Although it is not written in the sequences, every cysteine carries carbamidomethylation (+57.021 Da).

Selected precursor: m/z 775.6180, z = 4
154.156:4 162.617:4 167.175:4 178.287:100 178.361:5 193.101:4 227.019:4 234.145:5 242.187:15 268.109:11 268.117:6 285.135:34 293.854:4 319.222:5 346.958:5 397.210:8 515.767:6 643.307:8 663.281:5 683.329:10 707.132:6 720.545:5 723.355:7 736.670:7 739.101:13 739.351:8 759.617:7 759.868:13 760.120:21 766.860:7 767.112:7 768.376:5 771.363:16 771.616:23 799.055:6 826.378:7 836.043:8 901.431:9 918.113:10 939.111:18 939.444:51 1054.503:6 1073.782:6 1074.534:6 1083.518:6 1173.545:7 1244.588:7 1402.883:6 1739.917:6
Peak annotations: 234.15 y2; 285.14 b2; 397.21 y3; 515.77 b9²⁺; 683.33 b6; 739.35 y13-NH3²⁺; 759.62 precursor-CH4SO⁴⁺; 759.87 precursor-CH4SO⁴⁺ 13C; 760.12 precursor-CH4SO⁴⁺ 13C2; 771.36 precursor-NH3⁴⁺; 771.62 precursor-NH3⁴⁺ 13C; 939.11 y25³⁺; 939.44 y25³⁺ 13C; 1173.55 y10; 1244.59 y11
Top hit: FHNGNLPLHENGM[Oxidation]QIHAYNGDEVVYSK (probable, 90%)
PTMs: oxidation on M13
Precursor mass error: +4.0 ppm
Bonds covered: 7 of 26
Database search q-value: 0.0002
Protein match: L-serine dehydratase 1 (sdaA, P16095)
Residues: 115-141
Taxon: Escherichia coli
Precursor neutral mass: 3098.443 Da

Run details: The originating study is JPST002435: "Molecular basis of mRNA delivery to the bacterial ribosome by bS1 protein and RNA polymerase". Taxonomy: Escherichia coli. The proteins had been digested by trypsin. Recorded with HCD fragmentation (instrument: Orbitrap Fusion Lumos).